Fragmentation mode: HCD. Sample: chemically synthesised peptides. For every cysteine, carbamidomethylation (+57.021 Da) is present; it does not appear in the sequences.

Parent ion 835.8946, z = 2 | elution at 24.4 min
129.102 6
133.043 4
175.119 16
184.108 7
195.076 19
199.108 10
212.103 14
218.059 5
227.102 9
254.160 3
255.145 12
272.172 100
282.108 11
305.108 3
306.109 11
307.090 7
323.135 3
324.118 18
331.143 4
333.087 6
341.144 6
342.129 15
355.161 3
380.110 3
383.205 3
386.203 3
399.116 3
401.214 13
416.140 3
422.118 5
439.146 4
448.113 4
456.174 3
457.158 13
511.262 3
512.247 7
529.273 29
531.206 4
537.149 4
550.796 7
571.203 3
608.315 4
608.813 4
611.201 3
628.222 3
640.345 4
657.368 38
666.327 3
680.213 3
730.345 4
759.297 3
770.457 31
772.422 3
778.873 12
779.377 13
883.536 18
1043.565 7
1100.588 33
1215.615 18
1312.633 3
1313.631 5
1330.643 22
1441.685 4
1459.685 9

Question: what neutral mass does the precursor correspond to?
The neutral mass is 1669.775 Da, from (m/z − 1.00728) × 2.

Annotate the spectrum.
175.119 y1 +R; 272.172 y2 +P; 401.214 y3 +E; 529.273 y4 +Q; 657.368 y5 +K; 770.457 y6 +L; 883.536 y7 +L; 1043.565 y8 +C; 1100.588 y9 +G; 550.796 y9 2+; 1215.615 y10 +D; 608.315 y10 2+; 1330.643 y11 +D; 1459.685 y12 +E; 730.345 y12 2+; 778.873 y13 2+ +P; 212.103 b2 +NP; 341.144 b3 +E; 456.174 b4 +D; 571.203 b5 +D; 628.222 b6 +G; 254.160 y2-H2O; 255.145 y2-NH3; 383.205 y3-H2O; 511.262 y4-H2O; 512.247 y4-NH3; 640.345 y5-NH3; 1312.633 y11-H2O; 1441.685 y12-H2O; 195.076 b2-NH3; 323.135 b3-H2O; 324.118 b3-NH3; 439.146 b4-NH3; 611.201 b6-NH3; 184.108 a2; 199.108 internal-PE-CO; 218.059 internal-GC; 227.102 internal-PE; 331.143 internal-GCL; 333.087 internal-DGC; 342.129 internal-PED; 355.161 internal-QEP; 386.203 internal-KQE; 448.113 internal-DDGC; 457.158 internal-PEDD; 133.043 imm C(cam); 608.813 y10 2+ M+1; 779.377 y13 2+ M+1

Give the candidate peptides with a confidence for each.
NPEDDGCLLKQEPR
Reliability: 99%

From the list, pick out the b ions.
b2, b3, b4, b5 and b6.